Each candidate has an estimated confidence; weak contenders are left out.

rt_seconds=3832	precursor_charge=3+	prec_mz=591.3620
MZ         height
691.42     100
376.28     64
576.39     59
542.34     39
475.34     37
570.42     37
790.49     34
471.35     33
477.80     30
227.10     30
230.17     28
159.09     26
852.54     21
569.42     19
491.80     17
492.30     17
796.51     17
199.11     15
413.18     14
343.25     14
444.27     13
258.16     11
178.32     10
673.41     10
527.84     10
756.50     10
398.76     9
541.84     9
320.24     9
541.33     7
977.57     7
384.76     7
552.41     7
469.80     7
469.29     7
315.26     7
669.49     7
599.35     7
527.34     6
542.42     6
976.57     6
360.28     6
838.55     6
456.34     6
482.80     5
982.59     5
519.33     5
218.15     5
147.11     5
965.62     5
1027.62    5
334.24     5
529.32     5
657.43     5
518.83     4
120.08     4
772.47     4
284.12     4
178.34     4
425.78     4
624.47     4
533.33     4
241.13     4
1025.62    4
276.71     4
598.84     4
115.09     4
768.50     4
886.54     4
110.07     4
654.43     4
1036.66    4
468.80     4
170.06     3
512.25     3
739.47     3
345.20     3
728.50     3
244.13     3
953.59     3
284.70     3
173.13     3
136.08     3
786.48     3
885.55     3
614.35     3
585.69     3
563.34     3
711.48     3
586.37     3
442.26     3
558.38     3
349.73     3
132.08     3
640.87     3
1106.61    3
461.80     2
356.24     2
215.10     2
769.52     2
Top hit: LK[+229.1629]VPEWVDTVK[+229.1629]
Confidence in the match: 99%
Not ruled out: none found
Molecular formula: C78[13C]8H140N16[15N]2O21 | Precursor error: -0.4 ppm | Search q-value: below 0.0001 | Protein: Small ribosomal subunit protein eS19 (RPS19, P39019) | Organism: Homo sapiens | Neutral mass: 1771.064 Da
Peaks accounted for: Imm-W at 159.09 | int PE-CO at 199.11 | int VD at 215.10 | int PE at 227.10 | whole tag at 230.17 | b3-H2O²⁺ at 276.71 | b4²⁺ at 334.24 | y1 at 376.28 | b5²⁺ at 398.76 | int PEW at 413.18 | b2 at 471.35 | y2 at 475.34 | b6-H2O²⁺ at 482.80 | b6²⁺ at 491.80 | b6²⁺ M+1 at 492.30 | int VPEW at 512.25 | b7²⁺ at 541.33 | b7²⁺ M+1 at 541.84 | a3 at 542.42 | b3-H2O at 552.41 | y3-H2O at 558.38 | b3 at 570.42 | y3 at 576.39 | precursor-NH3³⁺ at 585.69 | b8²⁺ at 598.84 | y4-H2O at 673.41 | y4 at 691.42 | y5-H2O at 772.47 | y5 at 790.49 | b5 at 796.51 | precursor²⁺ at 886.54 | y6 at 976.57 | y6 M+1 at 977.57 | b6 at 982.59

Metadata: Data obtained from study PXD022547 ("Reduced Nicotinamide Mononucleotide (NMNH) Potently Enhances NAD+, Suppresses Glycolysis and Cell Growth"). The origin of the sample is Homo sapiens. The study tests whether reduced nicotinamide mononucleotide (NMNH) raises NAD+ and NADH more strongly than NMN and how it affects glycolysis, the TCA cycle and cell growth. Proteomics of human cultured cells treated with NMNH or control used TMT sixplex labelling, so each run holds a mix of conditions, apparently split into HPLC fractions. Experimental condition: material: cultured cells. Proteins were proteolysed with trypsin. Peptides were fragmented with HCD and the spectra were recorded on Orbitrap Fusion Lumos.